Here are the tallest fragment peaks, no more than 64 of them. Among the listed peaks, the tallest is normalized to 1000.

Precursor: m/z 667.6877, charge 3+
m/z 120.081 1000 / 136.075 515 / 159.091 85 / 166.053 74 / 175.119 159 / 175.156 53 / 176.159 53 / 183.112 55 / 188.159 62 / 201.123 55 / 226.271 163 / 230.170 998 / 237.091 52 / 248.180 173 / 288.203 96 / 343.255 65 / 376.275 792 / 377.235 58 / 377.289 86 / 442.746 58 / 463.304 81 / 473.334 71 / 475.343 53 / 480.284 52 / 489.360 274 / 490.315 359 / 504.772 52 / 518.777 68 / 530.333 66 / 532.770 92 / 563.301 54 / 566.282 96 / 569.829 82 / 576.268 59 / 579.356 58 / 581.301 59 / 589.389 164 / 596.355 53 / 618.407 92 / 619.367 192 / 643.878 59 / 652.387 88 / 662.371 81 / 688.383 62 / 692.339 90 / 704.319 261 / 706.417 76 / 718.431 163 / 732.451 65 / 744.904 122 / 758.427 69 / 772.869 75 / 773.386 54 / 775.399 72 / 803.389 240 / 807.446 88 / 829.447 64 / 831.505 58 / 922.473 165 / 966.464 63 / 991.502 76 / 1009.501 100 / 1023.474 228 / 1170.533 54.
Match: [TMT6plex]-EGC[Carbamidomethyl]QVYGFLEVNK[TMT6plex]
Confidence: confident
Mods: a TMT 6/10/11-plex tag on the N-terminus, carbamidomethylation on C3 and a TMT 6/10/11-plex tag on K13 | Elemental formula: C84[13C]8H143N19[15N]2O26S | Monoisotopic mass: 2000.0443 Da | Matched intensity: 55% | Backbone bonds with an ion: 10 of 12 | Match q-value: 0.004 | Organism: Homo sapiens | Specificity: one end was not made by the enzyme
Fragment assignments: imm F = 120.081; tag ion = 230.170; y1 = 376.275; imm Y = 136.075; y2 = 490.315; b4 = 704.319; b5 = 803.389; b7 = 1023.474; y3 = 589.389; y4 = 718.431; a5 = 775.399; b6 = 966.464; b3 = 576.268; y5 = 831.505; b8 = 1170.533

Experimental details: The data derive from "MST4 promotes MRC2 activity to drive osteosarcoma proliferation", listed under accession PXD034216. Species: Homo sapiens. Sample conditions: strain: SaOS-2; material: osteosarcoma cells; tmt mix: MST4 overexpression and empty vector control, three replicates each. The proteins underwent trypsin digestion. Spectra were recorded on Orbitrap Fusion using HCD fragmentation.